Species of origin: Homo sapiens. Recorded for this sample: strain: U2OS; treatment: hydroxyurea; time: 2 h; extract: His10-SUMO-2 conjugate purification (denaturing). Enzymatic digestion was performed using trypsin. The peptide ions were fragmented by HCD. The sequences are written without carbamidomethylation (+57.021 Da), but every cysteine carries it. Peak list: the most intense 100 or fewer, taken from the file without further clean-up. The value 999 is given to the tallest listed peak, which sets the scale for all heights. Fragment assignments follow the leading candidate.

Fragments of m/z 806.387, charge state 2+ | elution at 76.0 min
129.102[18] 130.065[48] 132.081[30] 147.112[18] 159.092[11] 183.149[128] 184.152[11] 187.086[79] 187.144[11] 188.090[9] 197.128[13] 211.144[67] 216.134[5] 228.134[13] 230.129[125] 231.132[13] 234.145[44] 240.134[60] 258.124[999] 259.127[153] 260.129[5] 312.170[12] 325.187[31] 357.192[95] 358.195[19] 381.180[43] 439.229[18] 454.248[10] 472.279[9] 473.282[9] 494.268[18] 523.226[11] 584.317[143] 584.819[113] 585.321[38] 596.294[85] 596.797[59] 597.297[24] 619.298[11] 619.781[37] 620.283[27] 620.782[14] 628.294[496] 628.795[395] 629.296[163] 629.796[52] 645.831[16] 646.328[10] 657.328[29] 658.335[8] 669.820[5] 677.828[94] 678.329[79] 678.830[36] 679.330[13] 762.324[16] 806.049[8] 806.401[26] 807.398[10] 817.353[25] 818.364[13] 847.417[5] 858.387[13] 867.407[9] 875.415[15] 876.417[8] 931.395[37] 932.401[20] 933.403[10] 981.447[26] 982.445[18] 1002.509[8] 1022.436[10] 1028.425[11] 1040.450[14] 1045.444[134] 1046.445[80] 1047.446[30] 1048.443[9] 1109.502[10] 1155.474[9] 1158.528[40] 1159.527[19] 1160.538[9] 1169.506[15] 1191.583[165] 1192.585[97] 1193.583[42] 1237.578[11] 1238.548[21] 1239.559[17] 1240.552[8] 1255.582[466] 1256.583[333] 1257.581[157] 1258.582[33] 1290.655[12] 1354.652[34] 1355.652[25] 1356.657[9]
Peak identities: y1-H2O+ (129.102); y1+ (147.112); imm W (159.092); internal-PI-CO (183.149); internal-PI-CO isotope (184.152); internal-VP (197.128); internal-PI (211.144); y2-H2O+ (216.134); internal-IN (228.134); a2+ (230.129); a2+ isotope (231.132); y2+ (234.145); b2+ (258.124); b2+ isotope (259.127); b2+ 2nd isotope (260.129); internal-PIN (325.187); b3+ (357.192); b3+ isotope (358.195); y3+ (381.180); internal-PINN (439.229); b4+ (454.248); y4+ (494.268); y8++ (523.226); y10-CH4SO++ (596.294); y10-CH4SO++ isotope (596.797); y10-CH4SO++ 2nd isotope (597.297); y10-NH3++ (619.781); y10-NH3++ isotope (620.283); y10-NH3++ 2nd isotope (620.782); y10++ (628.294); y10++ isotope (628.795); y10++ 2nd isotope (629.296); y10++ 3rd isotope (629.796); y11-CH4SO++ (645.831); y11-CH4SO++ isotope (646.328); y5+ (657.328); y5+ isotope (658.335); y11++ (677.828); y11++ isotope (678.329); y11++ 2nd isotope (678.830); y11++ 3rd isotope (679.330); internal-PINNCY (762.324); y6+ (817.353); y7-CH4SO+ (867.407); y7+ (931.395); y7+ isotope (932.401); y7+ 2nd isotope (933.403); y8-CH4SO+ (981.447); y8-CH4SO+ isotope (982.445); y8-NH3+ (1028.425); y8+ (1045.444); y8+ isotope (1046.445); y8+ 2nd isotope (1047.446); y8+ 3rd isotope (1048.443); y9+ (1158.528); y9+ isotope (1159.527); y9+ 2nd isotope (1160.538); y10-CH4SO+ (1191.583); y10-CH4SO+ isotope (1192.585); y10-CH4SO+ 2nd isotope (1193.583); y10-H2O+ (1237.578); y10-NH3+ (1238.548); y10-NH3+ isotope (1239.559); y10-NH3+ 2nd isotope (1240.552); y10+ (1255.582); y10+ isotope (1256.583); y10+ 2nd isotope (1257.581); y10+ 3rd isotope (1258.582); y11-CH4SO+ (1290.655); y11+ (1354.652); y11+ isotope (1355.652); y11+ 2nd isotope (1356.657)
Peptide candidates: {"AWVPINNCYLM(+15.99)SK": "high, 99%"}
PTMs: oxidation on M11; Matched intensity: 88%; Backbone bonds with an ion: 11 of 12; Organism: Homo sapiens; Order not shown by the fragments: A1-W2